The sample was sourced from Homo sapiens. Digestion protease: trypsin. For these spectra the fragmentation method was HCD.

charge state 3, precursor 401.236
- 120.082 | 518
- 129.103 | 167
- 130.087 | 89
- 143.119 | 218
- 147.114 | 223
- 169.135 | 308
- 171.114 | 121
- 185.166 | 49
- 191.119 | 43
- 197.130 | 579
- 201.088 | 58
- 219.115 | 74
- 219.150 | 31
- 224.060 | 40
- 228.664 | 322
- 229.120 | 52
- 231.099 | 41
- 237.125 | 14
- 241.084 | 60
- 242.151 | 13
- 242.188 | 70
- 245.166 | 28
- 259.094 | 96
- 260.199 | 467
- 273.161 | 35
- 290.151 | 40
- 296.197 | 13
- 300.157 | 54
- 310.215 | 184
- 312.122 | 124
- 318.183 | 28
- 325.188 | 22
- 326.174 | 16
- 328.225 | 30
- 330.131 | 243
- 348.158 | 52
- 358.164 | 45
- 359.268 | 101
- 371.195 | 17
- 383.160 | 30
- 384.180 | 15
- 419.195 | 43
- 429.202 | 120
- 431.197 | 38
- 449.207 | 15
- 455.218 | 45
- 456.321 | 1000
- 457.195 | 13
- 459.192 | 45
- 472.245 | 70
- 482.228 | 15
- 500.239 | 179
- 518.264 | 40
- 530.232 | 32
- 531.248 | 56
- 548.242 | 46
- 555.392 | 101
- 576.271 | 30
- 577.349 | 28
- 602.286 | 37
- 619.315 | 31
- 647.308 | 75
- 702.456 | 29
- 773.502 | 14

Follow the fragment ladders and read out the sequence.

The precursor, m/z 401.236 with charge state 3+, has neutral mass 1200.686 Da.

y series, C-terminal end first, starting from the mass of water plus a proton (19.018):
y1 147.114: +128.096 = K
y2 260.199: +113.085 = L/I
y3 359.268: +99.069 = V
y4 456.321: +97.053 = P
y5 555.392: +99.071 = V
y6 702.456: +147.064 = F
y7 773.502: +71.046 = A
Interval from the last y ion to the full peptide (MH+): 428.19 = an unread stretch

The b ladder begins at 1.007 (a proton) and is read from the N-terminus:
b2 171.114: +170.107 = a gap that may be A + V, or G + L/I (this step gives no order)
b3 300.157: +129.043 = E
b4 429.202: +129.045 = E
b5 500.239: +71.037 = A
b6 647.308: +147.069 = F

Result: [gap 170.107]EEAFVPVLK, incomplete where a mass is shown. L = Leu or Ile.

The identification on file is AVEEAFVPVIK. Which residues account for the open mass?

AV weighs 170.106, for the gap of 170.107.
The whole peptide comes to 1200.675 Da, against 1200.686 measured.

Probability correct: 0.99
Explained peaks:
120.082,Imm-F
129.103,y1-18
130.087,y1-17
143.119,a2
147.114,y1
169.135,internal VP-28
171.114,b2
191.119,internal AF-28
197.130,internal VP
201.088,internal EA
219.115,internal AF
228.664,y4(2+)
229.120,internal VE
231.099,internal EE-28
241.084,internal EE-18
242.188,y2-18
259.094,internal EE
260.199,y2
296.197,internal VPV
300.157,b3
310.215,internal PVI
312.122,internal EEA-18
318.183,internal AFV
330.131,internal EEA
348.158,internal EAF
358.164,internal VEE
359.268,y3
429.202,b4
456.321,y4
472.245,a5
482.228,b5-18
500.239,b5
555.392,y5
619.315,a6
647.308,b6
702.456,y6
773.502,y7